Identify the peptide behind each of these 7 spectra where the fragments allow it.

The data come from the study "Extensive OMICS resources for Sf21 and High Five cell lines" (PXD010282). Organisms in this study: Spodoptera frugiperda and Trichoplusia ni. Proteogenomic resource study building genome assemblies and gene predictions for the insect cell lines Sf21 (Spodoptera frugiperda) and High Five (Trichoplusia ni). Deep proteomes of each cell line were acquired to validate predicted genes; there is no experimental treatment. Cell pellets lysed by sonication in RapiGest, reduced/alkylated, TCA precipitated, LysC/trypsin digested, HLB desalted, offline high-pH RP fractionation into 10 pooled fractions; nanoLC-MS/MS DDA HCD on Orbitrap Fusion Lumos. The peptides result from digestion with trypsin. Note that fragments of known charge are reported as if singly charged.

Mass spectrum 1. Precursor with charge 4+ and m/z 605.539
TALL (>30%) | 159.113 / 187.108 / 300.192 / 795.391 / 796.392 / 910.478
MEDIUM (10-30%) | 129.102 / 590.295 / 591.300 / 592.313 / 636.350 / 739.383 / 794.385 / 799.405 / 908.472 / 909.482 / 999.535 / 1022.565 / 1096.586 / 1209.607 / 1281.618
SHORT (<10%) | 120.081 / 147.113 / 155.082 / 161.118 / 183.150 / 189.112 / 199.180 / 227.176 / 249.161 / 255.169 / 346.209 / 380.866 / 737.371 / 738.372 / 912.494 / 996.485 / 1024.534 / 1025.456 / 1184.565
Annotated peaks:
m/z 147.113: y1
m/z 1184.565: y10
m/z 1281.618: y11
m/z 1025.456: b9
m/z 129.102: y1-H2O
m/z 120.081: immonium F
Proposed sequence: NPENNHGYVLPGMEQFDTTKK - good
Elemental formula: C105H159N29O35S | Cleavages seen: 4 of 20 | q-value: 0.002

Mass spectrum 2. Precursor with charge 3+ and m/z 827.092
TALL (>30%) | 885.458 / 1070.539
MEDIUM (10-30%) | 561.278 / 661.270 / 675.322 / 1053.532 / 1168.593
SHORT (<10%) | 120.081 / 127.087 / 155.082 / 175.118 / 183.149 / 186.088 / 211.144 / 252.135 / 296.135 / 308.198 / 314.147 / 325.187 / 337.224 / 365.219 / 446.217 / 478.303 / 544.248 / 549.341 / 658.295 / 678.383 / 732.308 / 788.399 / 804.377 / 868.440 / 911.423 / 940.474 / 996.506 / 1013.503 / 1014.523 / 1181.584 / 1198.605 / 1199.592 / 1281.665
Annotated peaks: none
Proposed sequence: unknown

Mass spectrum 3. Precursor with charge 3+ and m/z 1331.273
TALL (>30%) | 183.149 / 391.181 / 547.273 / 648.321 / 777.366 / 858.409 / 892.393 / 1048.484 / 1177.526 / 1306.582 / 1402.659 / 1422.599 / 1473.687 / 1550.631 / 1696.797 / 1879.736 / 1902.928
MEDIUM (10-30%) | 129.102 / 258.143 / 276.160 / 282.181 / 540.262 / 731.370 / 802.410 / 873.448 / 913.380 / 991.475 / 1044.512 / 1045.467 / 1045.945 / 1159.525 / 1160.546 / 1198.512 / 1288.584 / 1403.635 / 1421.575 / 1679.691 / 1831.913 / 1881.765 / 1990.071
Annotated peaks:
m/z 276.160: y2
m/z 391.181: y3
m/z 547.273: y5
m/z 648.321: y6
m/z 777.366: y7
m/z 892.393: y8
m/z 991.475: y9
m/z 1048.484: y10
m/z 1177.526: y11
m/z 1306.582: y12
m/z 1421.575: y13
m/z 1550.631: y14
m/z 1679.691: y15
m/z 1879.736: y17
m/z 1045.467: y19^2
m/z 731.370: b7
m/z 802.410: b8
m/z 873.448: b9
m/z 1044.512: b11
m/z 1159.525: b12
m/z 1402.659: b15
m/z 1473.687: b16
m/z 1831.913: b20
m/z 1902.928: b21
m/z 129.102: y1-H2O
m/z 258.143: y2-H2O
m/z 858.409: b19-NH3^2
m/z 282.181: int. API
Proposed sequence: FKAPESAAAGNDATAAGTTVAPIAEEEDEEGVDETGVDEK - firm
Elemental formula: C166H259N43O71 | Cleavages seen: 23 of 39 | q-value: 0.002

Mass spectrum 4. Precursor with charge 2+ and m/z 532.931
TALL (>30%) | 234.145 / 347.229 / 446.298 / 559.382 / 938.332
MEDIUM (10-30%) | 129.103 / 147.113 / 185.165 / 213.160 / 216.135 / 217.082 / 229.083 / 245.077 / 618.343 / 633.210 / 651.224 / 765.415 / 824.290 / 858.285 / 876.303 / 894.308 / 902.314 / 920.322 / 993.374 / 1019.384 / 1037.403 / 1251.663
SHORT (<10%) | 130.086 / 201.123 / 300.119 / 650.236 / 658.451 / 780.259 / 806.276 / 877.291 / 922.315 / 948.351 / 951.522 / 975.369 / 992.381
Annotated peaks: none
Proposed sequence: no reliable match

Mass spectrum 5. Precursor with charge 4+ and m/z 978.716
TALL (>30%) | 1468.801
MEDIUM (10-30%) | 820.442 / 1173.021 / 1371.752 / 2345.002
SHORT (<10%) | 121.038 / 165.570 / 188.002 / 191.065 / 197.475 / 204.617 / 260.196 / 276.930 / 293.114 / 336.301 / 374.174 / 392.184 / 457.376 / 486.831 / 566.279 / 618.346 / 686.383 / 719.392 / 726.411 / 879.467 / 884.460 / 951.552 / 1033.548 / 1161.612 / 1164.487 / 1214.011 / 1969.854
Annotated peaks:
m/z 260.196: y2
m/z 719.392: y6
m/z 820.442: y7
m/z 1033.548: y9
m/z 1161.612: y11
m/z 1371.752: y13
m/z 686.383: y13^2
m/z 1468.801: y14
m/z 293.114: b2
m/z 392.184: b3
m/z 618.346: b5
m/z 884.460: b7
m/z 2345.002: b20
m/z 374.174: b3-H2O
m/z 1969.854: b17-H2O
m/z 1164.487: b20-NH3^2
m/z 1214.011: b21-NH3^2
Proposed sequence: EYVLLHENSKDDAQDDDNQDVPPLGANVTTTEQLK - good
Elemental formula: C165H259N45O65 | Cleavages seen: 12 of 34 | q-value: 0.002

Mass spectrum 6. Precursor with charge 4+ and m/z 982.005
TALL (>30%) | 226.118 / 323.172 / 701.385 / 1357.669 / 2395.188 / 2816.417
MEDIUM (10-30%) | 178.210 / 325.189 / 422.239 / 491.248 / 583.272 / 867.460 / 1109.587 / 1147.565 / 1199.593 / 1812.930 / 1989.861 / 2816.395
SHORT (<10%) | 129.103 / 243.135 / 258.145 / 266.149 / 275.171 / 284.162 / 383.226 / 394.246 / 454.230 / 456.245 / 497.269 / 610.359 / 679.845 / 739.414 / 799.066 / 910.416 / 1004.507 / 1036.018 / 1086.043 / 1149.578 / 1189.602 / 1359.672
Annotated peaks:
m/z 275.171: y2
m/z 491.248: y4
m/z 701.385: y6
m/z 1147.565: y10
m/z 1357.669: y12
m/z 1812.930: y16
m/z 1036.018: y18^2
m/z 1149.578: y20^2
m/z 2395.188: y21
m/z 799.066: y21^3
m/z 2816.417: y25
m/z 243.135: b2
m/z 1109.587: b10
m/z 129.103: y1-H2O
m/z 258.145: y2-NH3
m/z 1189.602: b11-NH3
m/z 226.118: int. PQ
m/z 266.149: int. PSV-H2O
m/z 284.162: int. PSV
m/z 323.172: int. PPQ
m/z 325.189: int. PQV
m/z 422.239: int. PPQV
m/z 454.230: int. PQVE
m/z 456.245: int. PTEK
m/z 583.272: int. PQVEE
m/z 610.359: int. PSVVNI
Proposed sequence: IEPSVVNIQEPPQVPQVEEPTEKPISETEPITDQK - good
Elemental formula: C172H278N42O62 | Cleavages seen: 11 of 34 | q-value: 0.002

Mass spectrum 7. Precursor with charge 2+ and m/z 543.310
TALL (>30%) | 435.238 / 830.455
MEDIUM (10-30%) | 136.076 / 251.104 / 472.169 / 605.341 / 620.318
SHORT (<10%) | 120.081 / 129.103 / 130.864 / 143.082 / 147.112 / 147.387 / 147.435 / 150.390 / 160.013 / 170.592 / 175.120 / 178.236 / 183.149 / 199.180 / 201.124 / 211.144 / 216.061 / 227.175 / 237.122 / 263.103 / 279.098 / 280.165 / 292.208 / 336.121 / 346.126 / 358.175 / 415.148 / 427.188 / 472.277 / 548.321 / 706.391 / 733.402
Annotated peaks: none
Proposed sequence: not identified